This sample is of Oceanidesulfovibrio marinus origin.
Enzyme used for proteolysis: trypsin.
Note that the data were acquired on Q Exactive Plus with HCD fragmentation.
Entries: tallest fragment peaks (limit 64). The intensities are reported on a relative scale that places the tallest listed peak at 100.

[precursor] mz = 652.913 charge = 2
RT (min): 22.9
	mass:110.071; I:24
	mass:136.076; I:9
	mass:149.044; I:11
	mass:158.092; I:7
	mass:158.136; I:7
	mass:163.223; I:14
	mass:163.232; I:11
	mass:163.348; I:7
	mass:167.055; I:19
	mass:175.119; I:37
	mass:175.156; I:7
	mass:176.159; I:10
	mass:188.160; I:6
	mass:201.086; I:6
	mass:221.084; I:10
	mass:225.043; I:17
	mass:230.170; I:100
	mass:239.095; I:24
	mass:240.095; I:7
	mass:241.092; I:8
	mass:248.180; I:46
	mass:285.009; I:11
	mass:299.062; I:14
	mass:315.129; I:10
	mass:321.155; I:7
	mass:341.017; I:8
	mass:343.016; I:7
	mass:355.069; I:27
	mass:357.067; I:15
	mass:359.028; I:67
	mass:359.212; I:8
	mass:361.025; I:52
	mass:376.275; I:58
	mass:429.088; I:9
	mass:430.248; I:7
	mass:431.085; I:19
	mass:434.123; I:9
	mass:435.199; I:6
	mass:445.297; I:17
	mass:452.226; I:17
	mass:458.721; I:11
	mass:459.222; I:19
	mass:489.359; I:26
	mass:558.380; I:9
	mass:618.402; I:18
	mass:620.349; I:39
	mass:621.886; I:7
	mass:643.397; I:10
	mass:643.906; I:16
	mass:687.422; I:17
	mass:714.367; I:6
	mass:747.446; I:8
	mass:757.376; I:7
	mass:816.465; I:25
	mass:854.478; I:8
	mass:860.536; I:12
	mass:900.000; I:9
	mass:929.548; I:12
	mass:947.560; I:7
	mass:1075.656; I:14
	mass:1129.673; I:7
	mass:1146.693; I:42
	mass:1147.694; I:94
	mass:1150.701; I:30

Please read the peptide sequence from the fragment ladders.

The precursor at m/z 652.913 with charge 2+ has a neutral mass of 1303.811 Da.

y ladder as read from the C-terminus, with water plus a proton (19.018) as the base:
y1 376.275: +357.257 = K(+229.16)
y2 489.359: +113.084 = L/I
y3 618.402: +129.043 = E
y4 747.446: +129.044 = E
Last y ion to MH+: 557.37 = a gap, not read here

b ladder (N-terminus first), start = proton (1.007):
b2 445.297: +444.290 = tentatively K(+229.16) + S, order unknown
b3 558.380: +113.083 = L/I
b4 687.422: +129.042 = E
b5 816.465: +129.043 = E
b6 929.548: +113.083 = L/I
Whole peptide (MH+, less water) minus the last b ion: 357.26 = K(+229.16)

Putting the steps together: (444.290 Da)LEELK[TMT6plex]. This is not a full sequence. L stands for leucine or isoleucine, which have the same mass.

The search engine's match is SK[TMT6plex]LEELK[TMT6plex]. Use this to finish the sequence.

444.290: SK[TMT6plex], 444.290 by calculation
The peptide's calculated mass is 1303.812 Da.

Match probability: 98%
Peak labels: intact tag 230.170; y1 376.275; b2 445.297; y2 489.359; b3 558.380; y3 618.402; precursor-H2O++ 643.906; b4 687.422; y4 747.446; b5 816.465; b6 929.548